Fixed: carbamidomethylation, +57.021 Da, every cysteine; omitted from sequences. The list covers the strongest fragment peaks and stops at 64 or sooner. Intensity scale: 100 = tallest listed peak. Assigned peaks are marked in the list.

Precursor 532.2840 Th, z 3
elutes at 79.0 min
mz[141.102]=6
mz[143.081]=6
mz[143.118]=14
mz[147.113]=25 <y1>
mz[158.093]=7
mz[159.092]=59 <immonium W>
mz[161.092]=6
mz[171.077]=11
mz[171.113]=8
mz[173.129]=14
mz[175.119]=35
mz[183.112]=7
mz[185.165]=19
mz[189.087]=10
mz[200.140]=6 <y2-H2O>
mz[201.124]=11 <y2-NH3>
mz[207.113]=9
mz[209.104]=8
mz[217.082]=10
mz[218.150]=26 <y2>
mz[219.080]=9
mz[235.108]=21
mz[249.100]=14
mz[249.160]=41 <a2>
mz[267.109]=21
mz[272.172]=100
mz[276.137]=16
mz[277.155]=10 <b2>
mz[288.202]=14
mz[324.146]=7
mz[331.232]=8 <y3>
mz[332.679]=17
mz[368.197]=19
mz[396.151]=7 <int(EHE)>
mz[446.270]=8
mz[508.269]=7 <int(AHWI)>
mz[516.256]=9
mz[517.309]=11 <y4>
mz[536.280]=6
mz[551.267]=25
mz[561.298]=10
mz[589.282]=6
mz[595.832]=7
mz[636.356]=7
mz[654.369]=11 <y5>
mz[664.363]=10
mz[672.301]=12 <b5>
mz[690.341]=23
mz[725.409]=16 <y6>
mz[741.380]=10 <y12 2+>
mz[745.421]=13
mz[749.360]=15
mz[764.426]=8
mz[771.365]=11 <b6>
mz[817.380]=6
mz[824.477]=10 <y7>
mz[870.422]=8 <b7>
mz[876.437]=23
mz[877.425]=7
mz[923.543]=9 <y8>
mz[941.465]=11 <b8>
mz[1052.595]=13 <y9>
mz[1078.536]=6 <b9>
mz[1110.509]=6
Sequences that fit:
1. LYEHEVVAHWIAK - 0.99
Modified residues: none | Theoretical neutral mass: 1593.8304 Da | Error: -0.1 ppm | Matched intensity: 36% | Backbone bonds with an ion: 11 of 12 | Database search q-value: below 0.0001 | Protein: Acyl-CoA dehydrogenase family member 11 (Acad11, B3DMA2) | Position in protein: 663-675 | Organism: Rattus norvegicus

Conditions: The sample comes from Rattus norvegicus. The study asks how long-term dietary disulfiram changes the liver proteome in relation to its anti-obesity effects. Male Sprague-Dawley rats were fed standard diet alone or supplemented with a low or high dose of disulfiram for 12 weeks (8 per group). Livers were analysed by label-free proteomics. Experimental condition: strain: Sprague-Dawley; material: liver; treatment: none (standard diet alone); dose: 0 mg/kg body weight; medium: standard diet; time: 12 weeks. The protease here was trypsin. Acquisition details: instrument Q Exactive, fragmentation HCD.